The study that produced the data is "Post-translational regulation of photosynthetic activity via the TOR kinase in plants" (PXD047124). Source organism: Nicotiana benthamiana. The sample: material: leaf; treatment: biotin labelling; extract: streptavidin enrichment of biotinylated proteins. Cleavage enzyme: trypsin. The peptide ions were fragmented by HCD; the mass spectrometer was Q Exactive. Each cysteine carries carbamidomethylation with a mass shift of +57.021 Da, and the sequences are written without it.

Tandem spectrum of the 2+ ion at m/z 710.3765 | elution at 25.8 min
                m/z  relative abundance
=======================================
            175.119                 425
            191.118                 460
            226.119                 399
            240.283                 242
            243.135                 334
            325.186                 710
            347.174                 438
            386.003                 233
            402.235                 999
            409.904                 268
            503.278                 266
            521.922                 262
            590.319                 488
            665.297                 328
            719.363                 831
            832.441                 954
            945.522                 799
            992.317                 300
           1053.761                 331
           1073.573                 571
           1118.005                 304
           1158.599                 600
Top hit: FAQQLLESTPGTK
Probability: 0.99
Calculated mass: 1418.7405 Da | Precursor mass error: -1.5 ppm | Bond coverage: 7 of 12 | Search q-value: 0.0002 | Measured neutral mass: 1418.738 Da | Residues whose order the peaks leave open: F1-Q3, P10-K13
Explained peaks:
mz,ion
402.235,y(4)
832.441,y(8)
719.363,y(7)
945.522,y(9)
1073.573,y(10)
590.319,y(6)
191.118,a(2)
347.174,b(3)
243.135,int LE
503.278,y(5)